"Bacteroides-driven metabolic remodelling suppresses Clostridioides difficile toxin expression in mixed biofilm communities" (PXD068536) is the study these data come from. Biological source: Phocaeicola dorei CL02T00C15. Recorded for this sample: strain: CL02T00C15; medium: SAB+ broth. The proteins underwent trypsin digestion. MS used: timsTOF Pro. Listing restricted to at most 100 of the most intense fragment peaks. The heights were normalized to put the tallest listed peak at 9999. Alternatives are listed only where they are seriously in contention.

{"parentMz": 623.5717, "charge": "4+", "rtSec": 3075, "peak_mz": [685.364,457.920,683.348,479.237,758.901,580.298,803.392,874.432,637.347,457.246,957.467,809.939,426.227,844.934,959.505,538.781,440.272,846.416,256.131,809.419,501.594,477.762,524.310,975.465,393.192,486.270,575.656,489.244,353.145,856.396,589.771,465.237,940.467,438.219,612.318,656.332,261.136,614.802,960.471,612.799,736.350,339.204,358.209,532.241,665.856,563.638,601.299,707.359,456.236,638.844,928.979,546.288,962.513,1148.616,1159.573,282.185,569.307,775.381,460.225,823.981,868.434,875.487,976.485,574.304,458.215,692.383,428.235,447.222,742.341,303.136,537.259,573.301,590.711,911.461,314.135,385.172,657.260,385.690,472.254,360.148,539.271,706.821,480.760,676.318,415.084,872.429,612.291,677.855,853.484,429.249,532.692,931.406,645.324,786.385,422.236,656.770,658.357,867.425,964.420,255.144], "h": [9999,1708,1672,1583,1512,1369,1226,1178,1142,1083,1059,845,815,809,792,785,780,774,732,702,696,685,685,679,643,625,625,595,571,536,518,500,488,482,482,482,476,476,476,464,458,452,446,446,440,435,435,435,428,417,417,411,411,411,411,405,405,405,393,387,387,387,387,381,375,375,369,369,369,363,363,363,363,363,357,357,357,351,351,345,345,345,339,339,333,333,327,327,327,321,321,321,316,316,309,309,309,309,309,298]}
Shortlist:
  SPAGIFTEATFPIAEIYNEHKR 0.99
Mods: none | Molecular formula: C114H171N29O34 | Mass error: +1.4 ppm | Intensity explained: 47% | Cleavages seen: 13 of 21 | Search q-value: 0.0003 | Order taken from the database: S1-A3, G4-I5, T7-E8, P12-I13, A14-E15, H20-R22
Peaks accounted for:
* 256.131 = b3
* 339.204 = PAGI internal
* 358.209 = FPI internal
* 426.227 = b5
* 429.249 = FPIA internal
* 440.272 = y3
* 457.246 = y11 3+
* 486.270 = PAGIF internal
* 524.310 = PIAEI internal
* 563.638 = y14 3+
* 569.307 = y4
* 573.301 = b6
* 580.298 = y9 2+
* 656.332 = b7-H2O
* 683.348 = y5
* 685.364 = y11 2+
* 758.901 = y12 2+
* 803.392 = b8
* 809.419 = y13 2+
* 844.934 = y14 2+
* 846.416 = y6
* 874.432 = b9
* 957.467 = b10-H2O
* 959.505 = y7
* 975.465 = b10
* 1159.573 = y9